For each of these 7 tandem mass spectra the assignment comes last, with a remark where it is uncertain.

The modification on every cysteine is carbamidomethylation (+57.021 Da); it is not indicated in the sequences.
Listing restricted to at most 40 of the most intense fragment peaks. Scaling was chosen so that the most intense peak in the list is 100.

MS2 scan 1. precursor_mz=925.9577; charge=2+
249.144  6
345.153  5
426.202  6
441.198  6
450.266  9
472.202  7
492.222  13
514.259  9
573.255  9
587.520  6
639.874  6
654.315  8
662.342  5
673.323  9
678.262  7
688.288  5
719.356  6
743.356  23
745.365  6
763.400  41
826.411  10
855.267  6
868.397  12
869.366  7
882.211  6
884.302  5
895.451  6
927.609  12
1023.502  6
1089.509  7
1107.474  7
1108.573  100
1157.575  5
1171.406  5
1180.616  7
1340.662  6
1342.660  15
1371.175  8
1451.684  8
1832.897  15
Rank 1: GILDGESAPTFPESFGVK, 60%
Labelled peaks: [(450.266, "y4"), (763.400, "y7"), (1108.573, "y10"), (743.356, "b8"), (654.315, "b7-H2O")]

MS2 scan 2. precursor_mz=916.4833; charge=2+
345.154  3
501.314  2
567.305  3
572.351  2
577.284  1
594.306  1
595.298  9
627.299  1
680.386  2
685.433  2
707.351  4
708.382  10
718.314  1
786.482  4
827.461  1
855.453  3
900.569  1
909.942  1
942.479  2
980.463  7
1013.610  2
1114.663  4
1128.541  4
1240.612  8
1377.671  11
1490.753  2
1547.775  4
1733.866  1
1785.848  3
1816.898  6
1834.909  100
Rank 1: SELECVTNITLANVIR, 90%
Modified residues: only the fixed ones
Protein: Actin-binding protein WASF2 (WASF2, Q9Y6W5)
Residues: 23-38
Labelled peaks: [(501.314, "y4"), (572.351, "y5"), (685.433, "y6"), (786.482, "y7"), (1013.610, "y9"), (1114.663, "y10"), (718.314, "b6")]

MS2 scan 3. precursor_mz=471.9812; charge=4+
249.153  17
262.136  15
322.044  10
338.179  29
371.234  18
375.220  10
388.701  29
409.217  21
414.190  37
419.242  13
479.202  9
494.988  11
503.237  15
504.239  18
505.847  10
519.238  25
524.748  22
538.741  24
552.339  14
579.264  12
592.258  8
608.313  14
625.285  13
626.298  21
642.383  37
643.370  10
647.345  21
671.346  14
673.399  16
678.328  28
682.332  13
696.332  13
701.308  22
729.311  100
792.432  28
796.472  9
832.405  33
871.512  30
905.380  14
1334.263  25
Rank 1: HEMPPHIYAIADTAYR, 90%
Modified residues: none
Protein: Myosin-11 (MYH11, P35749)
Residues: 148-163
Labelled peaks: [(338.179, "y2"), (409.217, "y3"), (625.285, "y5"), (696.332, "y6"), (647.345, "y11++"), (592.258, "b5"), (729.311, "b6"), (503.237, "b8++"), (678.328, "y6-H2O")]

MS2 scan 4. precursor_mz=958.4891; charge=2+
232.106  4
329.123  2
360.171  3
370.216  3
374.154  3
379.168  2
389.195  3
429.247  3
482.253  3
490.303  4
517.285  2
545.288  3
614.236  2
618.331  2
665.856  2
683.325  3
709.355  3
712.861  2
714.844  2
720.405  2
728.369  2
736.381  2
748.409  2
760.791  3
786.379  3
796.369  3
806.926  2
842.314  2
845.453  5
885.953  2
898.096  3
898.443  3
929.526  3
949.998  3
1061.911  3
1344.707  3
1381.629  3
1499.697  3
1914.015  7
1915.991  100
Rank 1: VCVNVHSFKPEELMVK, 90%
Modified residues: only the fixed ones
Protein: Heat shock protein beta-8 (HSPB8, Q9UJY1)
Residues: 98-113
Labelled peaks: [(490.303, "y4"), (748.409, "y6"), (845.453, "y7"), (1344.707, "y11"), (709.355, "b6"), (796.369, "b7"), (949.998, "precursor-NH3++"), (1915.991, "precursor")]

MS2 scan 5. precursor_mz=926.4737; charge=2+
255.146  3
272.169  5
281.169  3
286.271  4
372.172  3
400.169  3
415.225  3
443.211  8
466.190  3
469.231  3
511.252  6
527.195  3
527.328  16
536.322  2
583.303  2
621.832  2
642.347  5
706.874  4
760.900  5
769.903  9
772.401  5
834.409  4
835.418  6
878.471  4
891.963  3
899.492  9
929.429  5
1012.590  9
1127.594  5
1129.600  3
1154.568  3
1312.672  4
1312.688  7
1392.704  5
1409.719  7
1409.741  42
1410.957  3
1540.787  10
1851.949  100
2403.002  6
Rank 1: ALEEPANDIKEDAIAPR, 99%
Modified residues: none
Protein: Endothelial cell-selective adhesion molecule (ESAM, Q96AP7)
Residues: 277-293
Labelled peaks: [(272.169, "y2"), (527.328, "y5"), (642.347, "y6"), (899.492, "y8"), (1012.590, "y9"), (1127.594, "y10"), (1312.688, "y12"), (1409.741, "y13"), (769.903, "y14++"), (834.409, "y15++"), (443.211, "b4"), (255.146, "y2-NH3"), (1392.704, "y13-NH3"), (760.900, "y14-H2O++"), (1851.949, "precursor"), (469.231, "LEEP internal"), (511.252, "PANDI internal")]

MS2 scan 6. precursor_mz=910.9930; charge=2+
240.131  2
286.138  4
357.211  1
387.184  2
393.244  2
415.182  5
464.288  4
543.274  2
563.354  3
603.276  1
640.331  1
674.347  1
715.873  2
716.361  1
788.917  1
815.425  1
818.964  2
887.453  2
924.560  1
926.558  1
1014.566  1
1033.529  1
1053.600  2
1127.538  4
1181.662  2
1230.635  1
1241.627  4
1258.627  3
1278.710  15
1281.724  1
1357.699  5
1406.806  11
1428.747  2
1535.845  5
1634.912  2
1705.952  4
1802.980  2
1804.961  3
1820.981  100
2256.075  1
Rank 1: DAVEKPQEFTIVAFVK, 99%
Modified residues: none
Protein: Apolipoprotein B-100 (APOB, P04114)
Residues: 2044-2059
Labelled peaks: [(393.244, "y3"), (464.288, "y4"), (563.354, "y5"), (924.560, "y8"), (1053.600, "y9"), (1181.662, "y10"), (1278.710, "y11"), (1406.806, "y12"), (1535.845, "y13"), (1634.912, "y14"), (1705.952, "y15"), (286.138, "b3"), (415.182, "b4"), (543.274, "b5"), (640.331, "b6"), (1258.627, "b11"), (1357.699, "b12"), (1428.747, "b13"), (1127.538, "b10-H2O"), (387.184, "a4"), (1230.635, "a11"), (1820.981, "precursor"), (357.211, "VEK internal"), (603.276, "PQEFT internal"), (716.361, "PQEFTI internal")]

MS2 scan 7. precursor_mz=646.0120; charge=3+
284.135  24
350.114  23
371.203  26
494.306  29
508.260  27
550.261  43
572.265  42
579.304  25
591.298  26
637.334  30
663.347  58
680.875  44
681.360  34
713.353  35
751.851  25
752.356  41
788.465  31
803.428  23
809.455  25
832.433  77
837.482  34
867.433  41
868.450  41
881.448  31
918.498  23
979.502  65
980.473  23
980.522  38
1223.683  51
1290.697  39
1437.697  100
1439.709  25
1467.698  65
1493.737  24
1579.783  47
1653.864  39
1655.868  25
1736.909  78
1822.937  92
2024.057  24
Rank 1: LSMMIHPAAFTLEHIPK, 99%
Modified residues: none
Protein: SUN domain-containing protein 1 (SUN1, O94901)
Residues: 682-698
Labelled peaks: [(494.306, "y4"), (837.482, "y7"), (1223.683, "y11"), (680.875, "y12++"), (868.450, "y15++"), (579.304, "y15+++"), (1822.937, "y16"), (713.353, "b6"), (881.448, "b8"), (1579.783, "b14")]

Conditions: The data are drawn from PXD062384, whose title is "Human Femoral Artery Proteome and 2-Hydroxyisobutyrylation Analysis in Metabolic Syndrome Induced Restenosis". Biological source: Homo sapiens. Digest: trypsin. Analysis was carried out on timsTOF Pro. Charge deconvolution was applied to those fragments whose charge was readable.